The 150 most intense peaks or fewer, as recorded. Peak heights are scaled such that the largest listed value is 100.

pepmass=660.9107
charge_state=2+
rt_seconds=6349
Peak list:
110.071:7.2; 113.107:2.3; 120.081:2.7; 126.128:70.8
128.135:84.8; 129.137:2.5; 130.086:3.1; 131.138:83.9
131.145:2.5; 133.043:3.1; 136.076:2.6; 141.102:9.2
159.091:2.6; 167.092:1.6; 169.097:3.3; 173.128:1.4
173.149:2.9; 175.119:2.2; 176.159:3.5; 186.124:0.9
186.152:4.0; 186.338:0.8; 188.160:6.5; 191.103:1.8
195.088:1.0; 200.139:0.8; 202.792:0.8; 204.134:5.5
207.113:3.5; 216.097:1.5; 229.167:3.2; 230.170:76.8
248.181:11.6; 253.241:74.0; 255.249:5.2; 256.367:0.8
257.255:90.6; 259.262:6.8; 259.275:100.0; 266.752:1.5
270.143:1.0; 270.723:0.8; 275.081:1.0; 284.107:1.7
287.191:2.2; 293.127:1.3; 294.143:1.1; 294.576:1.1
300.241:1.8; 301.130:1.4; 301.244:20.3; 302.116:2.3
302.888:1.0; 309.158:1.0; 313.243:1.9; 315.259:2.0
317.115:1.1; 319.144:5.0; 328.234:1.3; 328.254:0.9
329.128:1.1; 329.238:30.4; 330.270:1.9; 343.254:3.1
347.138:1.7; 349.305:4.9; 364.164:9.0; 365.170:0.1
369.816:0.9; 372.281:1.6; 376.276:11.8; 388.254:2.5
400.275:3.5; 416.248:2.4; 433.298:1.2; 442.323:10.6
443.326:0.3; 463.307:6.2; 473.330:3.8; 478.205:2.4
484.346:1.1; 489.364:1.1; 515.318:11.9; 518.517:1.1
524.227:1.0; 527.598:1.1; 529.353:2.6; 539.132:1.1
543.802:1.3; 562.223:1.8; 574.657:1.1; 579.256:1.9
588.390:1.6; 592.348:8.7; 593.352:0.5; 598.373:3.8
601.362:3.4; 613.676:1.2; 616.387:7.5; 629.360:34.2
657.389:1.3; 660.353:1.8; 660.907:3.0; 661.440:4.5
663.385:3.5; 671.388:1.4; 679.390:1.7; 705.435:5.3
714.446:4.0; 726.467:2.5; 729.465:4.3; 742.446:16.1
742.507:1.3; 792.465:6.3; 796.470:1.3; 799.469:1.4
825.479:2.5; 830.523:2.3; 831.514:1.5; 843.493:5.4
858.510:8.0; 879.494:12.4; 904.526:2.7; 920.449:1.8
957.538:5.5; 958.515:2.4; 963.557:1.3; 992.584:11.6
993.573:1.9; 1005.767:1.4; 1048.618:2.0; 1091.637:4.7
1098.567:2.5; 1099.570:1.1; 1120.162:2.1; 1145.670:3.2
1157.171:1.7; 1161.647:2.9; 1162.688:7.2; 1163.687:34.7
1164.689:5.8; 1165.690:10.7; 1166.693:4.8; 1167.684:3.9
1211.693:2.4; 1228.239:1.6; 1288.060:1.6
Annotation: {"376.276": "y(1)", "463.307": "y(2)", "592.348": "y(3)", "705.435": "y(4)", "792.465": "y(5)", "879.494": "y(6)", "992.584": "y(7)", "329.238": "b(1)", "442.323": "b(2)", "529.353": "b(3)", "616.387": "b(4)", "729.465": "b(5)", "858.510": "b(6)", "598.373": "b(4)-H2O", "301.244": "a(1)", "588.390": "a(4)", "830.523": "a(6)", "660.907": "precursor^2+", "230.170": "cleaved tag", "126.128": "reporter ion", "128.135": "reporter ion", "129.137": "reporter ion", "131.138": "reporter ion", "131.145": "reporter ion", "443.326": "b(2) isotope", "593.352": "y(3) isotope"}
Peptide: [+229.1629]-VISSIESK[+229.1629], firm
Mods: a TMT 6/10/11-plex tag on the N-terminus and a TMT 6/10/11-plex tag on K8 | Calculated monoisotopic mass: 1319.8066 Da | Share of listed intensity explained: 42% | Bond coverage: 7 of 7 | Protein: 14-3-3 protein epsilon (MGAL_10B065428, A0A8B6HI14) | Location: 68-75 | Taxon: Mytilus galloprovincialis | Precursor neutral mass: 1319.807 Da

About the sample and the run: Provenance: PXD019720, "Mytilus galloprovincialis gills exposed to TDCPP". This one is from Mytilus galloprovincialis. Sample details: run type: fraction series; material: gills; mixed conditions: control, solvent control (acetone) and TDCPP 10 µg/L at 7 and 28 days; extract: high pH reversed-phase peptide fraction; fraction: fraction 6. The digest was prepared with trypsin. Spectra from LTQ Orbitrap Elite.